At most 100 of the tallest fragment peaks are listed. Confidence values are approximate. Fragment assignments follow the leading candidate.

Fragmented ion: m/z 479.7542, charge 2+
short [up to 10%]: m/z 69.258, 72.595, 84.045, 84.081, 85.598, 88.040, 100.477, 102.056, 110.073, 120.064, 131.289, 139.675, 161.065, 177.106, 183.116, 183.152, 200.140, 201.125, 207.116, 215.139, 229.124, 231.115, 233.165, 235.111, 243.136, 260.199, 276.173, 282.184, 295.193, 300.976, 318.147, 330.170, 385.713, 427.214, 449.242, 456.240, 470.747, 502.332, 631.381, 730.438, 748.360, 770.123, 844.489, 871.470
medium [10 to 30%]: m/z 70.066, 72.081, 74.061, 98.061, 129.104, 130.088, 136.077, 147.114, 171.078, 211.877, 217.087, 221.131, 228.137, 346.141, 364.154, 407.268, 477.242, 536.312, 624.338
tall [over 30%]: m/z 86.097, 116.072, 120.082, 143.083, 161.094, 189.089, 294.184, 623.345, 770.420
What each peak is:
| m/z | ion |
|---|---|
| 120.082 | immonium F |
| 161.094 | a_2 |
| 770.420 | y_6 |
| 86.097 | immonium L/I |
| 623.345 | y_5 |
| 189.089 | b_2 |
| 294.184 | y_2 |
| 147.114 | y_1 |
| 364.154 | int FSE |
| 129.104 | y_1-H2O |
| 407.268 | y_3 |
| 346.141 | int FSE-H2O |
| 130.088 | y_1-NH3 |
| 74.061 | immonium T |
| 171.078 | b_2-H2O |
| 536.312 | y_4 |
| 470.747 | prec-H2O²⁺ |
| 330.170 | int SEI |
| 84.081 | immonium K-NH3 |
| 385.713 | y_6²⁺ |
| 318.147 | b_3-H2O |
| 215.139 | int EI-CO |
| 84.045 | immonium E-H2O |
| 243.136 | int EI |
| 276.173 | y_2-H2O |
| 207.116 | int FS-CO |
| 871.470 | y_7 |
| 235.111 | int FS |
| 102.056 | immonium E |
Best hit: STFSEIFK
Match confidence: 99%
Elemental formula: C45H67N9O14
Matched intensity: 63%
Cleavages seen: 7 of 7
Neutral mass: 957.494 Da

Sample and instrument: Taxonomy: Homo sapiens. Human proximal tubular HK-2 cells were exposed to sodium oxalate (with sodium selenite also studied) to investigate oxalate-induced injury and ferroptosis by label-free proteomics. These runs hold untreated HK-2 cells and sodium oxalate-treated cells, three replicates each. Sample details: strain: HK-2; material: cells. The proteins were cleaved with trypsin. Setup: Q Exactive, HCD.